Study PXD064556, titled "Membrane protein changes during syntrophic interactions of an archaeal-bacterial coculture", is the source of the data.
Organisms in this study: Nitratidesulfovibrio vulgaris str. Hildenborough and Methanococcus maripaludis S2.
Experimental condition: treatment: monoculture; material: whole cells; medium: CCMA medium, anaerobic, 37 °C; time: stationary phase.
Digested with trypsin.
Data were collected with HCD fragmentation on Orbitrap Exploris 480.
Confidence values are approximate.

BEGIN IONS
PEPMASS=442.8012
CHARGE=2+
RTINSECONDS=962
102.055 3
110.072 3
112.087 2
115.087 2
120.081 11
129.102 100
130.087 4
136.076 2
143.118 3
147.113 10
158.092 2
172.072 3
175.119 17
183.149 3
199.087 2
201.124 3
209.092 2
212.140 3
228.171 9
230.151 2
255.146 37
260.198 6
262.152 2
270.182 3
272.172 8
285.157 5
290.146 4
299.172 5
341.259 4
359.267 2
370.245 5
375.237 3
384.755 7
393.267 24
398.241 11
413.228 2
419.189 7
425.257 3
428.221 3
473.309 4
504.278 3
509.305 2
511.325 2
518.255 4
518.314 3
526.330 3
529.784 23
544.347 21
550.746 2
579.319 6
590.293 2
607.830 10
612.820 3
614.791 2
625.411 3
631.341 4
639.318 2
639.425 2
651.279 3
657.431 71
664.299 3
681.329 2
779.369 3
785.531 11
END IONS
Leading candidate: VKIANVLK
Probability correct: 99%
Mods: none | Chemical formula: C41H77N11O10 | Explained intensity: 57% | Cleavages seen: 7 of 7 | From protein: S-layer protein (slp, Q6M088) | Position in protein: 295-302 | Species: Methanococcus maripaludis | Measured neutral mass: 883.588 Da | Termini: one end was not made by the enzyme
Interpreted peaks:
y1	147.113
y2	260.198
y3	359.267
y4	473.309
y5	544.347
y6	657.431
y7	785.531
y7++	393.267
b2	228.171
b3	341.259
b6	625.411
y1-H2O	129.102
y1-NH3	130.087
y7-NH3++	384.755
b5-NH3	509.305
int. ANV	285.157
int. IAN	299.172
int. IANV	398.241